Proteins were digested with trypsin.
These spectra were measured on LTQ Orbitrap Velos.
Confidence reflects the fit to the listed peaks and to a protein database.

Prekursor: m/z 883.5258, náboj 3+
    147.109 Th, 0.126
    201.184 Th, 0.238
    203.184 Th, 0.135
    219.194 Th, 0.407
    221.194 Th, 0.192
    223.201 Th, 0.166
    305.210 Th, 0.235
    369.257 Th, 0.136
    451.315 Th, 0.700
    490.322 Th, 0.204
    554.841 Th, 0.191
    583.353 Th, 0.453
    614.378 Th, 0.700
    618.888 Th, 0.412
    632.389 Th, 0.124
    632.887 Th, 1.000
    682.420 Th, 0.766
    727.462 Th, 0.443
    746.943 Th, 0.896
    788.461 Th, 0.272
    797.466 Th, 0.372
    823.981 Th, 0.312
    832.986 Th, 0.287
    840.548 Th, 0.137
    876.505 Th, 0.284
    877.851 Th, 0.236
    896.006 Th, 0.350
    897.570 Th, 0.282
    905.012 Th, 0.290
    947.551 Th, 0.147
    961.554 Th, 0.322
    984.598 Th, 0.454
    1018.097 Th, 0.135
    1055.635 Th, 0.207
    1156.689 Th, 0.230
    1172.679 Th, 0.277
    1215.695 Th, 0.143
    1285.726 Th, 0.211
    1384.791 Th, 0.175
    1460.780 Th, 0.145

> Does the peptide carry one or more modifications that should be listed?
Yes. Present: an iTRAQ 8-plex tag on the N-terminus, an iTRAQ 8-plex tag on K1 and an iTRAQ 8-plex tag on K16.

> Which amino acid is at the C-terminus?
K (lysine).

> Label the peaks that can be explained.
451.315 is y(1) +K[iTRAQ8plex] | 614.378 is y(2) +Y | 727.462 is y(3) +L | 840.548 is y(4) +L | 897.570 is y(5) +G | 984.598 is y(6) +S | 1055.635 is y(7) +A | 1156.689 is y(8) +T | 1285.726 is y(9) +E | 1384.791 is y(10) +V | 369.257 is b(1)++ +[iTRAQ8plex]-K[iTRAQ8plex] | 490.322 is b(3)++ +LE | 554.841 is b(4)++ +E | 583.353 is b(5)++ +G | 632.887 is b(6)++ +V | 682.420 is b(7)++ +V | 746.943 is b(8)++ +E | 797.466 is b(9)++ +T | 832.986 is b(10)++ +A | 876.505 is b(11)++ +S | 905.012 is b(12)++ +G | 961.554 is b(13)++ +L | 1018.097 is b(14)++ +L | 788.461 is b(9)-H2O++ | 823.981 is b(10)-H2O++ | 896.006 is b(12)-H2O++ | 877.851 is prec-NH3+++ | 305.210 is tag ion

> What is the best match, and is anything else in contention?
[iTRAQ8plex]-K[iTRAQ8plex]LEEGVVETASGLLYK[iTRAQ8plex], probability 99%

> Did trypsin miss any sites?
1; cleavage was missed after K1.

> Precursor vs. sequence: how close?
m/z (calc) = 883.5261; error = -0.3 ppm.